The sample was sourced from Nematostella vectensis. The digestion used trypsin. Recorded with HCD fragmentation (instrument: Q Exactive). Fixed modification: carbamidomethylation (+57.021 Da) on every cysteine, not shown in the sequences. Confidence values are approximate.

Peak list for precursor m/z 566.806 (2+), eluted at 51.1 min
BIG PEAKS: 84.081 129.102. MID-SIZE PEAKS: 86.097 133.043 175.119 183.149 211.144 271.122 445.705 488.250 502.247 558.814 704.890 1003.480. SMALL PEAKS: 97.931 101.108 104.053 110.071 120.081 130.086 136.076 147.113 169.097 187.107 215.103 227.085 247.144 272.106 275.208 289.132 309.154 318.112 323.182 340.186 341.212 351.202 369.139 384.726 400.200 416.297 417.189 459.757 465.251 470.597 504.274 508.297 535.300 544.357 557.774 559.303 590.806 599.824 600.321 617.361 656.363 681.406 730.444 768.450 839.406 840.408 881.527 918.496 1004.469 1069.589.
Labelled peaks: y1 +K at 147.113, y2 +K at 275.208, y4 +ND at 504.274, y5 +L at 617.361, y6 +L at 730.444, y8^2+ +GM at 459.757, b2 +VD at 215.103, y1-H2O at 129.102, y1-NH3 at 130.086, a2 at 187.107, K-NH3 immonium at 84.081, L/I immonium at 86.097, K immonium at 101.108, M immonium at 104.053
Rank 1: VDGMLLNDKK 0.90
Theoretical neutral mass: 1131.5958 Da; Bond coverage: 6 of 9